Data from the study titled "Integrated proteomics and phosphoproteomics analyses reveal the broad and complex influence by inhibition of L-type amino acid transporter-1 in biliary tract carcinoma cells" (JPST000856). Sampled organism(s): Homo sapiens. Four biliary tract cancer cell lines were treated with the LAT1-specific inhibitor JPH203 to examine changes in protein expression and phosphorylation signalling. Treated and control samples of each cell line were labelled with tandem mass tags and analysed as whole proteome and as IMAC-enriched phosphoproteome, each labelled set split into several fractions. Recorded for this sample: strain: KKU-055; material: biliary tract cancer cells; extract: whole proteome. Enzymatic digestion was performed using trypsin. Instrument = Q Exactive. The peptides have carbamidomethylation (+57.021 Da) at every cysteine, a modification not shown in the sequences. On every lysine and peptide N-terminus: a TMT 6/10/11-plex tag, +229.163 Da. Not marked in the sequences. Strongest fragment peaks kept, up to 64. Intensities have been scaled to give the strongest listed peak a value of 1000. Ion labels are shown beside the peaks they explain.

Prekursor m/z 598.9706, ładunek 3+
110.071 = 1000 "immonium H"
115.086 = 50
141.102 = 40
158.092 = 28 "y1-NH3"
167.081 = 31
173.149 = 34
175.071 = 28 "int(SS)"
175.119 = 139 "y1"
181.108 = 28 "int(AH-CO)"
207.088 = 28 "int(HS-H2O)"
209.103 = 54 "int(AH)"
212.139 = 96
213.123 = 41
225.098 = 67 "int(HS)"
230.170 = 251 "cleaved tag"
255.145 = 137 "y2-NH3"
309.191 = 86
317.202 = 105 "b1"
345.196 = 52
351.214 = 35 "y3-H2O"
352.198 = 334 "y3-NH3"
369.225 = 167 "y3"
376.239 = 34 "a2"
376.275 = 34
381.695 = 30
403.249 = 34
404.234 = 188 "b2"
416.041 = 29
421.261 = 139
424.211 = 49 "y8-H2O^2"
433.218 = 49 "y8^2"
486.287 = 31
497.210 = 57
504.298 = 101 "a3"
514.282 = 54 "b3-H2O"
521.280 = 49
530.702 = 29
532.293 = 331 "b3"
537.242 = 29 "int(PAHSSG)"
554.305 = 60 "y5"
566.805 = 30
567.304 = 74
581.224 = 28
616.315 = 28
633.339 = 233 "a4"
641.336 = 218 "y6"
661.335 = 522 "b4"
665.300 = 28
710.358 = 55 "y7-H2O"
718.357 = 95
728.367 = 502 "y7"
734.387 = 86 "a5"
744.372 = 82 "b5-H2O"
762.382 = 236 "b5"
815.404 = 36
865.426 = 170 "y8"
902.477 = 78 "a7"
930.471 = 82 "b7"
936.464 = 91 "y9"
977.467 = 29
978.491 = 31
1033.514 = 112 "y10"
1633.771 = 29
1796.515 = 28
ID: SSQETPAHSSGQPPR
Chance of being right: 99%
Could also be: none
Elemental formula: C71[13C]4H120N23[15N]O27 | Error: +2.2 ppm | Matched intensity: 82% | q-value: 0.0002 | From protein: SWI/SNF-related matrix-associated actin-dependent regulator of chromatin subfamily A-like protein 1 (SMARCAL1, Q9NZC9) | Position in protein: 172-186 | Organism: Homo sapiens